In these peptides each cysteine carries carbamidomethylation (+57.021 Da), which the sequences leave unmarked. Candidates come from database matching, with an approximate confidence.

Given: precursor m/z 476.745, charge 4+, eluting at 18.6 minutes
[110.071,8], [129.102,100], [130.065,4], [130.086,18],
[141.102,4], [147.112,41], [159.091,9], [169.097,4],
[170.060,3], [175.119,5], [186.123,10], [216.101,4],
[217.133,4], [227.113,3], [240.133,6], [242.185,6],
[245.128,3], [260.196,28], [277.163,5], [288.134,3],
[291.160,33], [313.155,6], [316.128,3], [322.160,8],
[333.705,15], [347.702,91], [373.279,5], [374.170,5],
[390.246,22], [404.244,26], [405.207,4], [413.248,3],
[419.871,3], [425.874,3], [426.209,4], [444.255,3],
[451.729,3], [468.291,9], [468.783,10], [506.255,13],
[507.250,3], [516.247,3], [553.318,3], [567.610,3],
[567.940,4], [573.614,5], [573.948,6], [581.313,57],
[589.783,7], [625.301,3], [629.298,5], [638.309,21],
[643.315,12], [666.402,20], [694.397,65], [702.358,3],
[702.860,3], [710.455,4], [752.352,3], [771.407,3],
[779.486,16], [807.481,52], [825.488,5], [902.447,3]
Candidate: GKWEKPFEMKHTTER [0.99]
Calculated mass: 1902.9411 Da
Backbone bonds with an ion: 11 of 14
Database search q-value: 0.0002
Observed mass: 1902.951 Da
Order not fixed by the main ion series: G1-K2, W3-E4, T13-E14
Matched peaks: 110.071 -> immonium H | 159.091 -> immonium W | 169.097 -> b2-NH3 | 175.119 -> y1 | 186.123 -> b2 | 313.155 -> y5-H2O²⁺ | 322.160 -> y5²⁺ | 405.207 -> y3 | 425.874 -> y10³⁺ | 426.209 -> y10³⁺ 13C | 451.729 -> y7²⁺ | 506.255 -> y4 | 516.247 -> y8²⁺ | 573.614 -> y13³⁺ | 573.948 -> y13³⁺ 13C | 589.783 -> y9²⁺ | 625.301 -> y5-H2O | 629.298 -> y10-H2O²⁺ | 638.309 -> y10²⁺ | 643.315 -> y5 | 702.358 -> y11²⁺ | 702.860 -> y11²⁺ 13C | 771.407 -> y6 | 902.447 -> y7

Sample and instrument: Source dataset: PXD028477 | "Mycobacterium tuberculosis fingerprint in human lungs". Organisms in this study: Homo sapiens and Mycobacterium tuberculosis H37Rv. Recorded for this sample: material: exhaled breath condensate; extract: total protein, trypsin digest. Cleaved with trypsin. Instrument of acquisition: Q Exactive HF-X.